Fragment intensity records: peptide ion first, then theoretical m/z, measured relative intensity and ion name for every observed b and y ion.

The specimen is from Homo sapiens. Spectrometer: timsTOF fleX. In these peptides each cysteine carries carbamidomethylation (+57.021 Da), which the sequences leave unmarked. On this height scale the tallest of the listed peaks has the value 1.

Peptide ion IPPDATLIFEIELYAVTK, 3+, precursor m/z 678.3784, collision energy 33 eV
#1 821.477;0.16 [b8]
#2 823.456;0.41 [y7]
#3 911.995;0.84 [y16 2+]
#4 936.540;0.86 [y8]
#5 960.522;0.92 [y17 2+]
#6 968.545;0.48 [b9]
#7 1065.583;0.20 [y9]
#8 1097.588;0.67 [b10]
#9 1212.651;1.00 [y10]

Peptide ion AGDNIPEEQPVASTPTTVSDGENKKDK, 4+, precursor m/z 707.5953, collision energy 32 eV
#1 697.315;0.45 [b7]
#2 760.384;0.71 [y14 2+]
#3 826.358;0.53 [b8]
#4 888.952;0.47 [y17 2+]
#5 933.464;0.52 [y8]
#6 937.479;0.56 [y18 2+]
#7 954.416;0.17 [b9]
#8 1001.508;0.37 [y19 2+]
#9 1020.496;0.24 [y9]
#10 1051.469;1.00 [b10]

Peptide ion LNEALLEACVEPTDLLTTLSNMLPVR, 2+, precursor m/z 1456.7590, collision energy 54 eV
#1 783.425;0.46 [b7]
#2 854.462;0.18 [b8]
#3 929.524;0.44 [y8]
#4 1014.492;0.86 [b9]
#5 1030.571;1.00 [y9]
#6 1113.561;0.42 [b10]
#7 1131.619;0.19 [y10]
#8 1242.604;0.44 [b11]
#9 1244.703;0.93 [y11]

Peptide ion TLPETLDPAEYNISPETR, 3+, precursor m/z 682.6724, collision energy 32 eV
#1 696.326;0.44 [y12 2+]
#2 867.446;0.49 [b8]
#3 916.439;1.00 [y16 2+]
#4 938.483;0.19 [b9]
#5 979.484;0.73 [y8]
#6 1067.526;0.73 [b10]
#7 1108.527;0.17 [y9]
#8 1179.564;0.68 [y10]

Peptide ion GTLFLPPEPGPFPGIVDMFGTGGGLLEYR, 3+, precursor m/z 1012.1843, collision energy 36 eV
#1 807.436;0.12 [y7]
#2 855.461;0.23 [b8]
#3 864.457;0.14 [y8]
#4 891.448;0.19 [y17 2+]
#5 965.505;0.26 [y9]
#6 1009.535;0.13 [b10]
#7 1013.509;0.37 [y19 2+]
#8 1022.527;1.00 [y10]
#9 1042.020;0.61 [y20 2+]
#10 1090.546;0.49 [y21 2+]
#11 1106.588;0.38 [b11]
#12 1253.656;0.38 [b12]
#13 1520.815;0.18 [b15]

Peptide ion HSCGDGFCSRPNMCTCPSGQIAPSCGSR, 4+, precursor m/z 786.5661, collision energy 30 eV
#1 833.802;0.56 [b14 2+]
#2 847.409;0.07 [y8]
#3 884.326;0.32 [b15 2+]
#4 921.298;0.16 [b8]
#5 964.342;1.00 [b16 2+]
#6 975.468;0.21 [y9]
#7 1032.489;0.32 [y10]
#8 1056.384;0.52 [b18 2+]
#9 1084.895;0.40 [b19 2+]
#10 1148.924;0.60 [b20 2+]
#11 1205.466;0.14 [b21 2+]
#12 1216.574;0.38 [y12]

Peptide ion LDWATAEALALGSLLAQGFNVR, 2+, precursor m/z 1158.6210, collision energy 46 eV
#1 658.320;0.57 [b6]
#2 787.362;0.21 [b7]
#3 858.399;0.36 [b8]
#4 904.500;0.69 [y8]
#5 971.483;0.59 [b9]
#6 1017.584;0.43 [y9]
#7 1042.520;0.97 [b10]
#8 1104.616;0.76 [y10]
#9 1155.604;0.21 [b11]
#10 1161.637;0.71 [y11]
#11 1299.658;1.00 [b13]